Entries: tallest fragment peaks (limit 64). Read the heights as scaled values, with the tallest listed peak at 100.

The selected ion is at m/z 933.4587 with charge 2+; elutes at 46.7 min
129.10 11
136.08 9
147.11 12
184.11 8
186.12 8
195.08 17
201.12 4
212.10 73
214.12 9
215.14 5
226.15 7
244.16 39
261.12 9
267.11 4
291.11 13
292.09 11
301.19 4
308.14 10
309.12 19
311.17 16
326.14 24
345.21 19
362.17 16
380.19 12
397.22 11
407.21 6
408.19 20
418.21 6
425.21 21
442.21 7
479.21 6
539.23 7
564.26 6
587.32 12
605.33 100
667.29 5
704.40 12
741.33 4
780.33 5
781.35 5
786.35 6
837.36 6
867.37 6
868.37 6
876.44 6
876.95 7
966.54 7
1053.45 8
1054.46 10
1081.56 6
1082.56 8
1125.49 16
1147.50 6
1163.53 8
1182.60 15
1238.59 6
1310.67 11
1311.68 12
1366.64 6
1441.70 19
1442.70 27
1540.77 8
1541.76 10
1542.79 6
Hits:
#1 NPNVMQTDYVVPYTPK (99%)
Formula: C84H128N20O26S
Calculated mass: 1864.9029 Da
Precursor error: -0.0 ppm
Bond coverage: 12 of 15
From protein: Uncharacterized protein LOC103515247 (LOC103515247, A0A3Q0J5N6)
Observed mass: 1864.903 Da
Peak identities:
129.10	y1-H2O
136.08	imm. Y
147.11	y1
184.11	a2
186.12	internal NV-CO
195.08	b2-NH3
212.10	b2
214.12	internal NV
226.15	y2-H2O
244.16	y2
261.12	internal PY
308.14	b3-H2O
309.12	b3-NH3
311.17	internal PNV
326.14	b3
345.21	y3
362.17	internal PYT
397.22	a4
407.21	b4-H2O
408.19	b4-NH3
425.21	b4
442.21	internal PNVM
479.21	internal TDYV
539.23	b5-NH3
587.32	y5-H2O
605.33	y5
667.29	b6-NH3
704.40	y6
876.44	y15²⁺
876.95	y15²⁺ 13C
1081.56	y9
1082.56	y9 13C
1182.60	y10
1310.67	y11
1311.68	y11 13C
1441.70	y12
1442.70	y12 13C
1540.77	y13

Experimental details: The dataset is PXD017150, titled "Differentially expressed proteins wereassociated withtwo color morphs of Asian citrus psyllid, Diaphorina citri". Species of origin: Diaphorina citri. Proteins were cut into peptides with trypsin. MS instrument: Q Exactive.